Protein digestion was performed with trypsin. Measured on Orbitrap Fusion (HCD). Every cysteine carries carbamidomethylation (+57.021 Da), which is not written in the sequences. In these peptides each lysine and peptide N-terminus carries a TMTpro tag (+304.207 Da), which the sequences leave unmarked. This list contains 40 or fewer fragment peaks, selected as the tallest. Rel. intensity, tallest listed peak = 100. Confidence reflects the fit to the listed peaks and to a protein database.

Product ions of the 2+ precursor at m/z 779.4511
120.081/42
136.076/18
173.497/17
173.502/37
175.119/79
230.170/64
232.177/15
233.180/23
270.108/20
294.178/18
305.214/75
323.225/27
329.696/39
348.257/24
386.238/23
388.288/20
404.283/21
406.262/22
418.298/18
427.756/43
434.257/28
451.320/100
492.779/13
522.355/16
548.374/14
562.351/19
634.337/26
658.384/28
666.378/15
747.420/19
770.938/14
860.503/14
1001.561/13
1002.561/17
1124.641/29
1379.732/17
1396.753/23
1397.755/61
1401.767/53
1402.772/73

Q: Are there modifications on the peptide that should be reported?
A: No, none.

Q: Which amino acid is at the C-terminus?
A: Residue: arginine (R).

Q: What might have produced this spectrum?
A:
1) EAEILSVLSHR (confidence 0.98)

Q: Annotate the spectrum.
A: 175.119: y1 +R; 1124.641: y10; 434.257: b1 +E; 634.337: b3 +AE; 747.420: b4 +I; 860.503: b5 +L; 406.262: a1; 770.938: precursor-NH3²⁺; 305.214: cleaved tag